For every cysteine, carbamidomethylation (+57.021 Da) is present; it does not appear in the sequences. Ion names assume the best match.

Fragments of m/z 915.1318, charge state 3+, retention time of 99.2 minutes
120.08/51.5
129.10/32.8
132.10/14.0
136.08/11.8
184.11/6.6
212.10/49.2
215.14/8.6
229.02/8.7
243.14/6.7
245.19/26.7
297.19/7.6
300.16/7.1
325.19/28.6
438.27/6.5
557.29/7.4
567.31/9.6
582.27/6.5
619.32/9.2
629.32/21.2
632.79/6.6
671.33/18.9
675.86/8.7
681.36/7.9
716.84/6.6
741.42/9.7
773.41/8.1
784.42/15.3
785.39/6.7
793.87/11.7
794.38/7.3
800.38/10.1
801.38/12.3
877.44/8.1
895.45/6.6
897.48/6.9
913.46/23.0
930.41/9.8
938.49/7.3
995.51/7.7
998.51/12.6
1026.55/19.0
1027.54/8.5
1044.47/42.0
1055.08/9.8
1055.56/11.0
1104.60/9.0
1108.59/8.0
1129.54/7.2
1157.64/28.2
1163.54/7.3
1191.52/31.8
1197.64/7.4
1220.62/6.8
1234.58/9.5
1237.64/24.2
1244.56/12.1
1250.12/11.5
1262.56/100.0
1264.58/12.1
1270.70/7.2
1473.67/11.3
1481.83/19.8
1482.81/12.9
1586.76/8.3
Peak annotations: 132.10 (y1), 245.19 (y2), 1157.64 (y10), 1270.70 (y11), 1481.83 (y13), 741.42 (y13^2+), 629.32 (b6), 801.38 (b8), 930.41 (b9), 1044.47 (b11), 1191.52 (b12), 1262.56 (b13), 1473.67 (b15), 1586.76 (b16), 793.87 (b16^2+), 1250.12 (b24^2+), 1026.55 (y9-18), 1027.54 (y9-17), 1244.56 (b13-18), 1163.54 (a12), 184.11 (int PN-28), 212.10 (int PN), 300.16 (int EGL), 325.19 (int PNI), 438.27 (int PNIL), 567.31 (int PNILE), 681.36 (int PNILEN), 120.08 (immonium F)
Peptide: KDATNVGDEGGFAPNILENKEGLELL - 0.90
Modified residues: none; Chemical formula: C119H191N31O43; Error: +0.9 ppm; Matched intensity: 61%; Cleavages seen: 10 of 25; Protein match: Alpha-enolase (ENO1, P06733); Residues: 202-227; Observed mass: 2742.374 Da; Stretches of unproven order: K1-V6, G7-D8, P14-N15, L17-E24

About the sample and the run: In terms of species, the sample is from Homo sapiens. Sample details: material: frontal cortex; clinical group: Alzheimer's disease. For digestion, Lys-N was used. MS instrument: Orbitrap Eclipse | fragmentation: HCD.